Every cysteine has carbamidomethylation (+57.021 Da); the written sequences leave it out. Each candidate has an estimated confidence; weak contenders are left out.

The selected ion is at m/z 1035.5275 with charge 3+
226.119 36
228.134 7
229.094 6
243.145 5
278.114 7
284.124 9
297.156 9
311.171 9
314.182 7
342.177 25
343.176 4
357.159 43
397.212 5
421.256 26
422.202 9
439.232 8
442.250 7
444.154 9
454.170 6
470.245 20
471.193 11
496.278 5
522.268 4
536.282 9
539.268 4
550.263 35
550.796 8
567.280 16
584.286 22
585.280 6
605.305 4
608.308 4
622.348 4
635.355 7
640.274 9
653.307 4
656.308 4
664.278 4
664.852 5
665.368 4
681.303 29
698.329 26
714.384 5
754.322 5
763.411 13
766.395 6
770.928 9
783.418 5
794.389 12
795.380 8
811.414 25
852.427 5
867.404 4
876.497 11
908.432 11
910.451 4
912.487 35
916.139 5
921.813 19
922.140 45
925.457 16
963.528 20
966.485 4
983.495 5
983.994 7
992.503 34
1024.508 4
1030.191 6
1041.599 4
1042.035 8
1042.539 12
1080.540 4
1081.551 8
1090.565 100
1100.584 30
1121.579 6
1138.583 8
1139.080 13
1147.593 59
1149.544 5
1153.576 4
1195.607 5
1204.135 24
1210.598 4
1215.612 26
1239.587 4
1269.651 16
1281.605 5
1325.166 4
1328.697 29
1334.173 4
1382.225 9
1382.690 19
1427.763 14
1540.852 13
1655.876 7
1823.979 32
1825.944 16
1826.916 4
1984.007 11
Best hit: LGGNPQMINPVCPADLVIDHSIQVDFVR
Confidence in the match: confident, 99%
Mods: only the fixed ones
Mass error: +0.8 ppm
Explained intensity: 77%
Backbone bonds with an ion: 22 of 27
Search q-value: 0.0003
Organism: Psylliodes chrysocephalus
Neutral mass: 3103.561 Da
Order not shown by the fragments: L1-G3, P13-A14, F26-R28
Fragment assignments: PQ internal = 226.12; b3 = 228.13; GGN internal = 229.09; PAD internal = 284.12; NPV internal = 311.17; a4 = 314.18; b4 = 342.18; PQM internal = 357.16; y3 = 421.26; b5-17 = 422.20; b5 = 439.23; CPAD internal = 444.15; PQMI internal = 470.25; PADLV internal = 496.28; y4 = 536.28; b6-17 = 550.26; y9^2+ = 550.80; PQMIN internal = 584.29; y10^2+ = 608.31; y5 = 635.36; PVCPAD internal = 640.27; y11^2+ = 664.85; b7-17 = 681.30; b7 = 698.33; y12^2+ = 714.38; y6 = 763.41; y13^2+ = 770.93; a8 = 783.42; b8-17 = 794.39; b8 = 811.41; y7 = 876.50; b9-17 = 908.43; y16^2+ = 912.49; b9 = 925.46; y8 = 963.53; y17-18^2+ = 983.50; y17-17^2+ = 983.99; y17^2+ = 992.50; y18^2+ = 1042.04; y18^2+ isotope = 1042.54; y19-18^2+ = 1081.55; y19^2+ = 1090.57; y9 = 1100.58; b11 = 1121.58; y20-18^2+ = 1138.58; y20-17^2+ = 1139.08; y20^2+ = 1147.59; y21-17^2+ = 1195.61; y21^2+ = 1204.14; y10 = 1215.61; y22^2+ = 1269.65; b12 = 1281.61; y23-17^2+ = 1325.17; y11 = 1328.70; y12 = 1427.76; y13 = 1540.85; y14 = 1655.88; y16 = 1823.98; y17 = 1984.01

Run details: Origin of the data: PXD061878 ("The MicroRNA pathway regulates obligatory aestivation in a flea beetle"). Organism of origin: Psylliodes chrysocephalus. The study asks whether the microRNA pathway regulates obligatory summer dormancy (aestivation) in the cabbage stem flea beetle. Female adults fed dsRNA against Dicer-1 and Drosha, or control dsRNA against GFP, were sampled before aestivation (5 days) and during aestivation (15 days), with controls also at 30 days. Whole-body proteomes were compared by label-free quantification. Sample conditions: material: whole body, adult females (pool of 4). Digestion: trypsin. The fragmentation method was HCD, and the measurements were made on Q Exactive.